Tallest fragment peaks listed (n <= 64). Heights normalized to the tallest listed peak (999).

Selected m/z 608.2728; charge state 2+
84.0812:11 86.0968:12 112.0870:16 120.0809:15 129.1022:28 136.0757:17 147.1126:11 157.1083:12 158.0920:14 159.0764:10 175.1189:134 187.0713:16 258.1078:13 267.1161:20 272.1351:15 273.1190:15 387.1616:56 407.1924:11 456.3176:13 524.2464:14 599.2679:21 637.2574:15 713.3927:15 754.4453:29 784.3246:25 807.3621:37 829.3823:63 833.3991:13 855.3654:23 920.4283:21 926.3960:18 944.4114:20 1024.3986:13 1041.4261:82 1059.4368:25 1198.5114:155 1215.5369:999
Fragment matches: 175.12 is y1 +R; 829.38 is y7; 944.41 is y8 +D; 1059.44 is y9 +D; 272.14 is b2 +RD; 387.16 is b3 +D; 637.26 is b5 +SY; 784.32 is b6 +F; 855.37 is b7 +A; 926.40 is b8 +A; 1041.43 is b9 +D; 157.11 is y1-H2O; 158.09 is y1-NH3; 273.12 is y2-NH3; 1024.40 is b9-NH3; 599.27 is parent-H2O(2+); 1215.54 is parent; 258.11 is AAD internal; 112.09 is imm(R-NH3); 120.08 is imm(F); 136.08 is imm(Y)
What it could be:
1. RDDSYFAADR 0.99
PTMs: none | Molecular formula: C51H74N16O19 | Error: -0.5 ppm | Matched intensity: 79% | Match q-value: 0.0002 | From protein: Uncharacterized protein (NVIE_013950, A0A060HK17) | Location: 8-17 | Precursor neutral mass: 1214.531 Da

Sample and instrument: Material from Nitrososphaera viennensis EN76 was analysed. Recorded for this sample: strain: EN76; material: membrane fraction; medium: freshwater medium with ammonium chloride and pyruvate; setting: continuous bioreactor culture; extract: n-dodecyl-beta-D-maltoside solubilised membrane proteins, gel bands. Protease: trypsin. The instrument was Q Exactive HF. These are deconvoluted peaks, so an ion of higher charge, the precursor included, can appear at its 1+ m/z.